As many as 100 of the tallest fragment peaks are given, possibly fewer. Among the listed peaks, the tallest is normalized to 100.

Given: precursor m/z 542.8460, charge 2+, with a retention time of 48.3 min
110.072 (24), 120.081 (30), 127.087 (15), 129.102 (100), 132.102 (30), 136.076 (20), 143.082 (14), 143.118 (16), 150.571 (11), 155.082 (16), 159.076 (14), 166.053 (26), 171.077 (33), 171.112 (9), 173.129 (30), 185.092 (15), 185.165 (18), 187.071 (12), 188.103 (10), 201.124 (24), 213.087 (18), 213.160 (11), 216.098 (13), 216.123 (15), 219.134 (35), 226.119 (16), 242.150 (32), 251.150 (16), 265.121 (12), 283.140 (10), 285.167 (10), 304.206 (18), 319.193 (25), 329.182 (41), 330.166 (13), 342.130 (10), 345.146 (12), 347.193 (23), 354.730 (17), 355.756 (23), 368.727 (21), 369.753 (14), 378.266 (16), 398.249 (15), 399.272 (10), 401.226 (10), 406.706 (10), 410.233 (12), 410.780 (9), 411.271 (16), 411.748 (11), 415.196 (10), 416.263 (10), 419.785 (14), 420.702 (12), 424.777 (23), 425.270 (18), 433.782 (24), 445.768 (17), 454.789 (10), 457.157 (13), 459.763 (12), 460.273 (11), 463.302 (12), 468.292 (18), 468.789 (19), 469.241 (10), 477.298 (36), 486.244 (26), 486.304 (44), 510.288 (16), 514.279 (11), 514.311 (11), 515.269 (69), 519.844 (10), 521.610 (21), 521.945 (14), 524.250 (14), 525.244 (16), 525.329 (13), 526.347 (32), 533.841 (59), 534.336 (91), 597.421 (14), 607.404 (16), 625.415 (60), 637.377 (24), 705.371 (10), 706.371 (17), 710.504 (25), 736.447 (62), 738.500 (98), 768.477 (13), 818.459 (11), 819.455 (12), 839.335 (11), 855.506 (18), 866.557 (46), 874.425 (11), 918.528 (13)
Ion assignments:
- y1, 132.102
- y2-H2O, 201.124
- y2, 219.134
- b2, 285.167
- b5-H2O^2+, 304.206
- y3-H2O, 329.182
- y3-NH3, 330.166
- y3, 347.193
- b6^2+, 369.753
- b3, 398.249
- b7-H2O^2+, 424.777
- b7-NH3^2+, 425.270
- b7^2+, 433.782
- y4, 460.273
- b8-H2O^2+, 468.292
- b8-NH3^2+, 468.789
- b8^2+, 477.298
- b4, 526.347
- p-H2O^2+, 533.841
- p-NH3^2+, 534.336
- a5, 597.421
- b5-H2O, 607.404
- b5, 625.415
- a6, 710.504
- b6, 738.500
- b7, 866.557
Interpretation: QRLKVIQSL [very high, 98%]
Molecular formula: C48H89N15O13
Error: +0.9 ppm
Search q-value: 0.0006
Protein: TBC1 domain family member 9B (TBC1D9B, Q66K14)
Taxon: Homo sapiens
Neutral mass: 1083.677 Da

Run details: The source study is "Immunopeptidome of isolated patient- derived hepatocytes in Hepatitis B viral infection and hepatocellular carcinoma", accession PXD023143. The sample material stems from Homo sapiens. Conditions of this sample: extract: HLA-I bound peptides (immunoprecipitation). Protease treatment was omitted before the peptides were measured. Note that the data were acquired on Orbitrap Fusion Lumos with HCD fragmentation.